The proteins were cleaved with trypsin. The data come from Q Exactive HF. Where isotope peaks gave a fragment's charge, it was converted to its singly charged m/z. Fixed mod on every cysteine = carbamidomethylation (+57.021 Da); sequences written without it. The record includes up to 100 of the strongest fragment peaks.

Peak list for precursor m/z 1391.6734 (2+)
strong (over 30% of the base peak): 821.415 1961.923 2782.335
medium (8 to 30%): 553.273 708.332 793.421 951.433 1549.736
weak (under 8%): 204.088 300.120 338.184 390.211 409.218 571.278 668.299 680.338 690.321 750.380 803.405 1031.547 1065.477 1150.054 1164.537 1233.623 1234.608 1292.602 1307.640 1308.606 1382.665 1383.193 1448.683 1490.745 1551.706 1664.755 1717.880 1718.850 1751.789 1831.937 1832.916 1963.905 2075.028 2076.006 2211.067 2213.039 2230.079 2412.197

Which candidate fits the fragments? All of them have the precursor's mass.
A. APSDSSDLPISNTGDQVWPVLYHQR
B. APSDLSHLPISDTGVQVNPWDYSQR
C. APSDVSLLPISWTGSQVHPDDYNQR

B, APSDLSHLPISDTGVQVNPWDYSQR.

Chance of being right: 99%
Ions assigned:
m/z 2782.335: precursor
m/z 1961.923: y17
m/z 821.415: b8
m/z 553.273: y4
m/z 1549.736: y13
m/z 951.433: y7
m/z 708.332: b7
m/z 793.421: a8
m/z 1382.665: precursor-H2O^2
m/z 1065.477: y8
m/z 1751.789: y15
m/z 803.405: b8-H2O
m/z 2075.028: y18
m/z 690.321: b7-H2O
m/z 1831.937: b18
m/z 1031.547: b10
m/z 1292.602: y10
m/z 1233.623: b12
m/z 680.338: a7
m/z 2412.197: y21
m/z 1664.755: y14
m/z 1490.745: b15
m/z 1448.683: y12
m/z 1164.537: y9
m/z 668.299: y5
m/z 2230.079: b21
m/z 390.211: y3
m/z 1307.640: y23^2
m/z 1717.880: b17
m/z 2213.039: b21-NH3
m/z 300.120: PSD internal
m/z 571.278: b6
m/z 1150.054: y20^2
m/z 338.184: LSH internal